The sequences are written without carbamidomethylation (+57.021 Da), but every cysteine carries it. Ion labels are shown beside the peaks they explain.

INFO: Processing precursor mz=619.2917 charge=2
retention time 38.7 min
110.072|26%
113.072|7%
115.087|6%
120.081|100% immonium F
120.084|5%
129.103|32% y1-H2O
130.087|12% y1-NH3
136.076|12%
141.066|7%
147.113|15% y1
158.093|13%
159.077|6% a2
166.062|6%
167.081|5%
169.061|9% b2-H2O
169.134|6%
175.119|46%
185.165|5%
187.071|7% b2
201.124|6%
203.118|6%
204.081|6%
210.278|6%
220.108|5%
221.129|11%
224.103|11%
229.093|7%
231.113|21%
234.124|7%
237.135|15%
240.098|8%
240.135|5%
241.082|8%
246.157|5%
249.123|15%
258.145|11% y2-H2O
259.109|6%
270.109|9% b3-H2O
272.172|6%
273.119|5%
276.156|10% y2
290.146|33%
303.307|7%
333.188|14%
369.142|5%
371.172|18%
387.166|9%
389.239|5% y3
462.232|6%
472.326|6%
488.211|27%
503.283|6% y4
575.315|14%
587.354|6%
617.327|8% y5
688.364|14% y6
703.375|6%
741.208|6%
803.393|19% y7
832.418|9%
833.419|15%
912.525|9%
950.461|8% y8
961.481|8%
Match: EGTFDANNLEK, very high
Calculated monoisotopic mass: 1236.5622 Da
Bonds covered: 9 of 10
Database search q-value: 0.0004
From protein: Large ribosomal subunit protein mL41 (Mrpl41, Q9CQN7)
Location: 104-114
Organism: Mus musculus
Measured neutral mass: 1236.569 Da
Probably co-isolated: EFQEQLESAR, 2+, precursor 618.80. Ions: y1 175.119, y2 246.157, y3 333.188, y4 462.232, y5 575.315, y6 703.375, y7 832.418

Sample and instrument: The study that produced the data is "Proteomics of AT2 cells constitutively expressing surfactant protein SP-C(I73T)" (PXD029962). Origin (species): Mus musculus. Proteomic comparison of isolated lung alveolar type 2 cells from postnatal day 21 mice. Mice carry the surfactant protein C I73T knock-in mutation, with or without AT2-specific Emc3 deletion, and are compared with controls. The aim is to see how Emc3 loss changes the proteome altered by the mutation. The sample: strain: C57BL/6J; material: isolated lung alveolar type 2 cells; genotype: Sftpc I73T knock-in with Emc3 deletion in AT2 cells (I73T/CreERT;Emc3 flox/flox). Digestion was done with trypsin. Fragmentation: HCD; instrument: Q Exactive HF.